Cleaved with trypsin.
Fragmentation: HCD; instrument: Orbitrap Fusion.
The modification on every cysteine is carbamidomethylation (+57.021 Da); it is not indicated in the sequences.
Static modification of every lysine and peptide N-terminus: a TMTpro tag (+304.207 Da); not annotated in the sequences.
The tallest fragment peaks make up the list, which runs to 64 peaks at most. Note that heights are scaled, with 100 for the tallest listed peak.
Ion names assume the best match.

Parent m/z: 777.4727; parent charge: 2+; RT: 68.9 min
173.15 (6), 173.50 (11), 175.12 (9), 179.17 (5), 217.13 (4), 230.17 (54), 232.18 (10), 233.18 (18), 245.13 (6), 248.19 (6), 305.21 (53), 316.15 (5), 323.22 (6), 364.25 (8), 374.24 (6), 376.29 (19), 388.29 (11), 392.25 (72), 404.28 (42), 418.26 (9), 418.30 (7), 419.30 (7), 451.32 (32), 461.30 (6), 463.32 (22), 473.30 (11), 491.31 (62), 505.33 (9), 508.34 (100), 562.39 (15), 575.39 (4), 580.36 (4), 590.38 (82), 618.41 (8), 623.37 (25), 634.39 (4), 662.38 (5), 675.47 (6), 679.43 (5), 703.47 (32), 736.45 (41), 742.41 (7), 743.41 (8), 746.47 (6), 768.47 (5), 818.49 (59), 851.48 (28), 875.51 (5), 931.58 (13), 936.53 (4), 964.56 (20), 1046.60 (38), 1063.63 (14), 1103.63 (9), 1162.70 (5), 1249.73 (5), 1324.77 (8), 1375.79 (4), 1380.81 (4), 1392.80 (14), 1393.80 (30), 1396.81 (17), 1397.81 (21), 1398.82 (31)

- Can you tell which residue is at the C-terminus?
  Lysine (K)

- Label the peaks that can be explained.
  451.32 = y1, 508.34 = y2, 623.37 = y3, 736.45 = y4, 851.48 = y5, 964.56 = y6, 1063.63 = y7, 1162.70 = y8, 392.25 = b1, 491.31 = b2, 590.38 = b3, 703.47 = b4, 818.49 = b5, 931.58 = b6, 1046.60 = b7, 1103.63 = b8, 473.30 = b2-H2O, 364.25 = a1, 463.32 = a2, 562.39 = a3, 675.47 = a4, 768.47 = parent-H2O²⁺, 305.21 = cleaved tag

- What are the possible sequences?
  #1 SVVIDLDGK (secure, 99%)

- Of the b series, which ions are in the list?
  b1, b2, b3, b4, b5, b6, b7 and b8.

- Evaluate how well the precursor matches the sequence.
  The m/z calculates to 777.4734, so the error is -0.8 ppm.